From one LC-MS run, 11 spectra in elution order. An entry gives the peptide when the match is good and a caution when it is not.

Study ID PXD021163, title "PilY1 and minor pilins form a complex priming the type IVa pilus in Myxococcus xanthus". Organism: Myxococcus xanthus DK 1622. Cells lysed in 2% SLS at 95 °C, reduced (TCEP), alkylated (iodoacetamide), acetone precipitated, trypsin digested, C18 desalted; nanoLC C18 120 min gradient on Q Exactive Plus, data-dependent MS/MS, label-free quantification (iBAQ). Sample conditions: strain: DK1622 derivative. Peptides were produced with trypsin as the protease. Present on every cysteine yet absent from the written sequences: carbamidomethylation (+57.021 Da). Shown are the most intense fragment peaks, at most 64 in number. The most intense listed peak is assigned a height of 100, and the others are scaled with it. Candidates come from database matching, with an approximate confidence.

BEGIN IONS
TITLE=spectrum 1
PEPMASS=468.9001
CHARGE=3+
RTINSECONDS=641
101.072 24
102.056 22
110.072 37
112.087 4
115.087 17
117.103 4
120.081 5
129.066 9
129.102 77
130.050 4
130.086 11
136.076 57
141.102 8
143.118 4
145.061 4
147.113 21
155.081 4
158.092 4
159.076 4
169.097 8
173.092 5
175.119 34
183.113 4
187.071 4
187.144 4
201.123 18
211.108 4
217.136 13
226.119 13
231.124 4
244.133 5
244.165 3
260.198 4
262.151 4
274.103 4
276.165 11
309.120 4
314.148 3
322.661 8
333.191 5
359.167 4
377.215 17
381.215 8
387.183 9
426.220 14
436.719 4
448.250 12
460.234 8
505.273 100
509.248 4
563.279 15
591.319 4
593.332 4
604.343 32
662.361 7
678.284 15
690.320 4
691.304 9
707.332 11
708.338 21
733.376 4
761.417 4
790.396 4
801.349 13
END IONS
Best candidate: DKHQYEVGATTR (prob. 98%)
Cleavages seen: 9 of 11; Organism: Myxococcus xanthus; Precursor neutral mass: 1403.678 Da
Ions assigned: 505.27 y5; 136.08 imm(Y); 110.07 imm(H); 175.12 y1; 604.34 y6; 101.07 imm(Q); 102.06 imm(E); 377.22 y3; 801.35 b6; 226.12 b2-H2O; 448.25 y4; 276.17 y2; 129.07 internal GA; 244.13 b2; 173.09 internal AT; 509.25 b4; 158.09 y1-NH3; 155.08 internal AT-H2O; 733.38 y7; 112.09 imm(R-NH3)

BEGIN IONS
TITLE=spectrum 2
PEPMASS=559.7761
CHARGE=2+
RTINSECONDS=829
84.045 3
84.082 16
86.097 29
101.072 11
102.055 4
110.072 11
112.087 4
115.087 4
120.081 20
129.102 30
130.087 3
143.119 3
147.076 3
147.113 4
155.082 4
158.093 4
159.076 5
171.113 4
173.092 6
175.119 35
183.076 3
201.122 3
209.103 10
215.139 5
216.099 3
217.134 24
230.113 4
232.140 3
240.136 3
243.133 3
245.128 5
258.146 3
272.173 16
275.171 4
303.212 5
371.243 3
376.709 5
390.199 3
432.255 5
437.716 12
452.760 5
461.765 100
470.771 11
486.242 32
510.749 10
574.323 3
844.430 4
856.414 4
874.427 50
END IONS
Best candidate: FPPTEDEKR (prob. 99%)
Cleavages seen: 5 of 8; Organism: Myxococcus xanthus; Precursor neutral mass: 1117.538 Da
Ions assigned: 874.43 y7; 175.12 y1; 486.24 y8++; 217.13 a2; 120.08 imm(F); 84.08 imm(K-NH3); 437.72 y7++; 245.13 b2; 303.21 y2; 432.26 y3; 112.09 imm(R-NH3); 102.06 imm(E); 158.09 y1-NH3; 856.41 y7-H2O; 84.05 imm(E-H2O)

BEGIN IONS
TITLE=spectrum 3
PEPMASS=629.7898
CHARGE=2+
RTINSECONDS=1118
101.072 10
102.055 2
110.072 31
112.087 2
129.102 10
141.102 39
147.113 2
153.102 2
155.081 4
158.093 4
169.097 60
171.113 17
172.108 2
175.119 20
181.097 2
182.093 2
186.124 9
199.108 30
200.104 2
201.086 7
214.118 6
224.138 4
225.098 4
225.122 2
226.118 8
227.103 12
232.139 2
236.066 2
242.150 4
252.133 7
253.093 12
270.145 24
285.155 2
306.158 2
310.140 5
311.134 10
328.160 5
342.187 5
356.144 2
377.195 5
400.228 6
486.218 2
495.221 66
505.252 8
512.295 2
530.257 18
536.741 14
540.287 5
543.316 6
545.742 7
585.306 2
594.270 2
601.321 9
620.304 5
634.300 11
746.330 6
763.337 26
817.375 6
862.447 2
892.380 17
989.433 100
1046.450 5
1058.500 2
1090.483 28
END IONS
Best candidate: APTPEEEQAMR (prob. 99%)
Cleavages seen: 10 of 10; Organism: Myxococcus xanthus; Precursor neutral mass: 1257.565 Da
Ions assigned: 989.43 y8; 495.22 y8++; 169.10 b2; 141.10 a2; 199.11 internal PT; 1090.48 y9; 763.34 y6; 270.15 b3; 175.12 y1; 171.11 internal PT-CO; 892.38 y7; 536.74 y9-H2O++; 227.10 internal PE; 634.30 y5; 101.07 imm(Q); 505.25 y4; 545.74 y9++; 252.13 b3-H2O; 377.20 y3; 158.09 y1-NH3; 242.15 a3; 356.14 internal PEE; 486.22 y8-H2O++; 594.27 y10++; 102.06 imm(E); 306.16 y2; 181.10 internal PT-H2O; 200.10 internal QA; 172.11 internal QA-CO; 112.09 imm(R-NH3)

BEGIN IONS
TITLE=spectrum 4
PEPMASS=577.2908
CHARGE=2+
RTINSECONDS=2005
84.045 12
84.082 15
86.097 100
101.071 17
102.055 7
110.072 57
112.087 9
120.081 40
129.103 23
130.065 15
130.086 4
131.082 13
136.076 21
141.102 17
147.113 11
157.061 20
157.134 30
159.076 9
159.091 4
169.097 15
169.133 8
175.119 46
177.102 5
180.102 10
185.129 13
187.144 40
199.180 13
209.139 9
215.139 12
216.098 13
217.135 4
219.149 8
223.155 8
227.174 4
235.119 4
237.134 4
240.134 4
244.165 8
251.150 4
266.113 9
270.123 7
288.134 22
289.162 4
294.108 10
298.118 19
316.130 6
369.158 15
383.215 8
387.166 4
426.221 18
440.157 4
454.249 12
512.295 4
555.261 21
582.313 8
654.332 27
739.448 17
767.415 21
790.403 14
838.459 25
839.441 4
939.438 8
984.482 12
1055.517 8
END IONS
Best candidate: EWALVEHNR (prob. 99%)
Cleavages seen: 7 of 8; Organism: Myxococcus xanthus; Precursor neutral mass: 1152.567 Da
Ions assigned: 86.10 imm(L/I); 110.07 imm(H); 175.12 y1; 157.13 internal AL-CO; 654.33 y5; 838.46 y7; 288.13 a2; 555.26 y4; 767.42 y6; 298.12 b2-H2O; 426.22 y3; 369.16 b3-H2O; 185.13 internal AL; 84.05 imm(E-H2O); 112.09 imm(R-NH3); 102.06 a1; 316.13 b2; 159.09 imm(W); 289.16 y2; 387.17 b3

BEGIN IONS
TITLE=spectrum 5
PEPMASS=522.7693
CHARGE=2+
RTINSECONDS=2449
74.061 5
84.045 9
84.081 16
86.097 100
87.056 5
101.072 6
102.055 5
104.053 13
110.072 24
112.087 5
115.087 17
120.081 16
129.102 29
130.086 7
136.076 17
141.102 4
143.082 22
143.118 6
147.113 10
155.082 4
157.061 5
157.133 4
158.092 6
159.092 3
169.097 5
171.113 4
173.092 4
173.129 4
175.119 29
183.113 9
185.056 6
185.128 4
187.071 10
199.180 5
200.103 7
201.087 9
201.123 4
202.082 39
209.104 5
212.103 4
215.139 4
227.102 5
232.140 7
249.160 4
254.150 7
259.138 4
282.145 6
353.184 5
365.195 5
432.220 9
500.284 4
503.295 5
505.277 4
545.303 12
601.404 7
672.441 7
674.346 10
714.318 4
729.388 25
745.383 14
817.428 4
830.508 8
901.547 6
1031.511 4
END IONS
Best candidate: EGIAELAEGR (prob. 99%)
Cleavages seen: 7 of 9; Organism: Myxococcus xanthus; Precursor neutral mass: 1043.524 Da
Ions assigned: 86.10 imm(L/I); 175.12 y1; 745.38 y7; 545.30 y5; 674.35 y6; 187.07 b2; 432.22 y4; 84.05 imm(E-H2O); 232.14 y2; 158.09 y1-NH3; 282.15 b3-H2O; 102.06 a1; 353.18 b4-H2O; 112.09 imm(R-NH3)

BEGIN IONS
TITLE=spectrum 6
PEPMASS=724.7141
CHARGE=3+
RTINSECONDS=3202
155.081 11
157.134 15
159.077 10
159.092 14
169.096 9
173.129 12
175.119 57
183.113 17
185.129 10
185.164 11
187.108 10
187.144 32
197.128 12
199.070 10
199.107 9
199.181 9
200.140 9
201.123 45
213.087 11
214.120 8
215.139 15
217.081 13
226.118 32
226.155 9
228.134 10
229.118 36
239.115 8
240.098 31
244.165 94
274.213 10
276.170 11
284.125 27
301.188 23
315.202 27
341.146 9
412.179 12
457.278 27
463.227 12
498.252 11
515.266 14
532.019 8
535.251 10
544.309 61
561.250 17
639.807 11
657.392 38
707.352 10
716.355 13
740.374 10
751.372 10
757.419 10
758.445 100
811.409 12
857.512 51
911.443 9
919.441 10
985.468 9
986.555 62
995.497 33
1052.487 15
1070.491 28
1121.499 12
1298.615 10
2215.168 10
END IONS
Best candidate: QQFKPQADGSVEVTLSAAAPK (prob. 90%)
Cleavages seen: 8 of 20; Organism: Myxococcus xanthus; Precursor neutral mass: 2171.120 Da
Ions assigned: 758.45 y8; 244.17 y2; 986.56 y10; 544.31 y6; 857.51 y9; 201.12 internal VT; 657.39 y7; 229.12 internal VE; 187.14 internal TL-CO; 226.12 internal PQ; 240.10 b2-NH3; 1070.49 b10-NH3; 457.28 y5; 315.20 y3; 183.11 internal VT-H2O; 215.14 internal TL; 515.27 b4-NH3; 173.13 internal VT-CO; 811.41 b7-NH3; 197.13 internal TL-H2O; 463.23 b8-H2O++; 276.17 internal FK; 535.25 b10-H2O++; 1298.62 b12-NH3; 187.11 internal SV; 740.37 b6-NH3; 159.08 internal SA; 169.10 internal AP; 226.16 y2-H2O; 239.12 b2-H2O; 214.12 internal AAA

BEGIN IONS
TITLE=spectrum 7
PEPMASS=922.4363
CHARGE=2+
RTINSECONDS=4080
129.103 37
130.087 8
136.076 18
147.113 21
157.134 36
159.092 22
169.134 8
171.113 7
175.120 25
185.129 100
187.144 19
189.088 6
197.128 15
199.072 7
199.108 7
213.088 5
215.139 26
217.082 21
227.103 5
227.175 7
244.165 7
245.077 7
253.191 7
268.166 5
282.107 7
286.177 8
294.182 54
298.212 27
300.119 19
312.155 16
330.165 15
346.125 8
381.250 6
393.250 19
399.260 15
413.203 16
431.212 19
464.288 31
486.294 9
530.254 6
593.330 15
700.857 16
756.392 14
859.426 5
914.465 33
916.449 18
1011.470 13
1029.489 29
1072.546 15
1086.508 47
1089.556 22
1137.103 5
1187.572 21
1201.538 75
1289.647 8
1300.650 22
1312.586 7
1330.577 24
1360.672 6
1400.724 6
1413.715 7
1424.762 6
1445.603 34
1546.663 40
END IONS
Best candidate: LALTDEDGDGTYEAVFK (prob. 99%)
Cleavages seen: 14 of 16; Organism: Myxococcus xanthus; Precursor neutral mass: 1842.858 Da
Ions assigned: 185.13 b2; 1201.54 y11; 294.18 y2; 1086.51 y10; 1546.66 y14; 129.10 y1-H2O; 157.13 a2; 1445.60 y13; 914.47 y8; 464.29 y4; 1029.49 y9; 298.21 b3; 215.14 internal LT; 1330.58 y12; 147.11 y1; 217.08 internal TD; 187.14 internal LT-CO; 393.25 y3; 136.08 imm(Y); 312.16 internal LTD-H2O; 330.17 internal LTD; 593.33 y5; 197.13 internal LT-H2O; 399.26 b4; 756.39 y6; 1011.47 y9-H2O; 130.09 y1-NH3; 286.18 internal ALT; 346.13 internal TDE; 171.11 internal AV; 245.08 internal DE; 199.07 internal TD-H2O; 381.25 b4-H2O; 189.09 internal TD-CO; 268.17 internal ALT-H2O

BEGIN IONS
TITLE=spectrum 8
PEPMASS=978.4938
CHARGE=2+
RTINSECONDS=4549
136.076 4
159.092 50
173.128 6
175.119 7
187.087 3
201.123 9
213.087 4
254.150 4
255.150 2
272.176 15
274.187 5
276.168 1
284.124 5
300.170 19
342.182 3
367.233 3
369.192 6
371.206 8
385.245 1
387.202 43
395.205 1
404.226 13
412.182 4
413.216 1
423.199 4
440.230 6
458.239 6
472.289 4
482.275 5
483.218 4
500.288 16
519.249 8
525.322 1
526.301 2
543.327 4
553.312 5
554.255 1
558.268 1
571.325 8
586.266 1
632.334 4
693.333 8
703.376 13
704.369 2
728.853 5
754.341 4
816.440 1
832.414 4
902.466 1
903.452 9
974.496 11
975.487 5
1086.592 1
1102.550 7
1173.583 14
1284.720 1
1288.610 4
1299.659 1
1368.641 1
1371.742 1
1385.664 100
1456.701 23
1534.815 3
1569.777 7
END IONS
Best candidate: SIWLAPDAQAAEAIDQTR (prob. 99%)
Cleavages seen: 16 of 17; Organism: Myxococcus xanthus; Precursor neutral mass: 1954.973 Da
Ions assigned: 1385.66 y13; 159.09 imm(W); 387.20 b3; 1456.70 y14; 300.17 internal IW; 500.29 b4; 272.18 internal IW-CO; 1173.58 y11; 404.23 y3; 703.38 y6; 974.50 y9; 903.45 y8; 201.12 b2; 693.33 y13++; 371.21 internal WLA; 571.33 b5; 519.25 y4; 1102.55 y10; 1569.78 y15; 175.12 y1; 369.19 b3-H2O; 173.13 a2; 482.28 b4-H2O; 553.31 b5-H2O; 728.85 y14++; 284.12 internal APD; 1288.61 y12; 832.41 y7; 412.18 internal PDAQ; 213.09 internal PD; 472.29 a4; 543.33 a5; 483.22 internal PDAQA; 632.33 y5; 1368.64 y13-NH3; 276.17 y2; 554.26 internal PDAQAA

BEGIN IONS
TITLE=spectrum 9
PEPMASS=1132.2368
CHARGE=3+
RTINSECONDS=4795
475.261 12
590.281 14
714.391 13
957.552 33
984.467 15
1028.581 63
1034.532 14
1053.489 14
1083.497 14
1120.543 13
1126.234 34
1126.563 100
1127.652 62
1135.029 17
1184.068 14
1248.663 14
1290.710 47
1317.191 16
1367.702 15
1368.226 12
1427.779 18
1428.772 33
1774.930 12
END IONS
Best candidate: ESVTNMTHTQILEHFAQHYVAGNIVVTAAGR (prob. 60%); alternatively other (prob. 40%)
Precursor neutral mass: 3393.689 Da
Ions assigned: 1126.56 parent-NH3+++; 1028.58 y11; 1127.65 y12; 1290.71 y13; 1126.23 parent-H2O+++; 957.55 y10; 1427.78 y14; 984.47 b17++; 1184.07 b20++; 714.39 y14++; 475.26 y5

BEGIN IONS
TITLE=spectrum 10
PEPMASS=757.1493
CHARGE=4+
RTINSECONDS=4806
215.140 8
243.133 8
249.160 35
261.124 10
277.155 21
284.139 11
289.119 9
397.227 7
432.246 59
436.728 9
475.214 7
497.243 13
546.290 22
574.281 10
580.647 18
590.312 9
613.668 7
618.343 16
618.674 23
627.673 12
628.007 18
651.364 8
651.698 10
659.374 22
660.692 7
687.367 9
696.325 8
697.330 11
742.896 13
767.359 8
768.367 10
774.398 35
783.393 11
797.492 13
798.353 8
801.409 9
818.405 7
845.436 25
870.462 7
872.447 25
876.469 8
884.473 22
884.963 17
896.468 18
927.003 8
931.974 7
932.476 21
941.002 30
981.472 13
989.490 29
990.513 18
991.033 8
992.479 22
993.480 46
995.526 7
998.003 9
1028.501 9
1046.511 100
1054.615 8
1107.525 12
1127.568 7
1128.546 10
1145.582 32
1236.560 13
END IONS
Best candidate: DSSGKVLNAIAKHYPWLVGGSADLNPSTK (prob. 99%)
Cleavages seen: 16 of 28; Organism: Myxococcus xanthus; Precursor neutral mass: 3024.568 Da
Ions assigned: 1046.51 y11; 432.25 y4; 774.40 y7; 1145.58 y12; 941.00 b17++; 989.49 y10; 872.45 b9; 845.44 y8; 659.37 y6; 546.29 y5; 884.47 b16++; 932.48 y9; 628.01 b17+++ 13C; 742.90 b14++; 627.67 b17+++; 284.14 internal PW; 783.39 b8-H2O; 574.28 b6; 1128.55 y12-NH3; 261.12 internal YP; 801.41 b8; 436.73 b9++; 1028.50 y11-H2O; 687.37 b7; 1127.57 y12-H2O; 660.69 b18+++; 475.21 b5

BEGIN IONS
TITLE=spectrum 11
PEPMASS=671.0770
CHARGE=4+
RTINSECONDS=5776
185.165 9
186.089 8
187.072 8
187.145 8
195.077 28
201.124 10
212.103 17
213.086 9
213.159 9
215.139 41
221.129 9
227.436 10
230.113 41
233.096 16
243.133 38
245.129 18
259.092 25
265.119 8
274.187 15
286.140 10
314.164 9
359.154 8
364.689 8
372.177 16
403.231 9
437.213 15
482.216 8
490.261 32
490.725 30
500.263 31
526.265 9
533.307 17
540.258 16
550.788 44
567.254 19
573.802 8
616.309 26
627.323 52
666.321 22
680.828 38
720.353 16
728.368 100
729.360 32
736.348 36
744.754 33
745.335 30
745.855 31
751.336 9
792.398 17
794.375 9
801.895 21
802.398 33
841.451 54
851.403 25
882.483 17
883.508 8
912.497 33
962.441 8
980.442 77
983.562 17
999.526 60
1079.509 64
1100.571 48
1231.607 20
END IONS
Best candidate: TQEAHVQGEVLEEMTSAITHSLDR (prob. 99%)
Cleavages seen: 18 of 23; Organism: Myxococcus xanthus; Precursor neutral mass: 2680.279 Da
Ions assigned: 728.37 y6; 980.44 b9; 1079.51 b10; 999.53 y9; 841.45 y7; 627.32 y5; 1100.57 y10; 550.79 y10++; 215.14 internal IT; 230.11 b2; 680.83 y12++; 243.13 internal LE; 736.35 y13-H2O++; 912.50 y8; 802.40 y14++ 13C; 490.26 y4; 500.26 y9++; 490.73 b9++; 616.31 y11++; 259.09 internal EE; 851.40 b8; 666.32 b6; 801.90 y14++; 1231.61 y11; 567.25 b5; 212.10 b2-H2O; 540.26 b10++; 233.10 internal MT; 372.18 internal LEE; 437.21 internal EAHV; 201.12 internal SL; 286.14 internal GEV; 314.16 y5++; 794.38 b7; 185.17 internal VL-CO; 213.09 b2-NH3; 403.23 y3; 213.16 internal VL; 187.15 internal IT-CO; 482.22 b9-NH3++; 364.69 y6++; 186.09 internal QG; 187.07 internal GE; 962.44 b9-H2O; 359.15 b3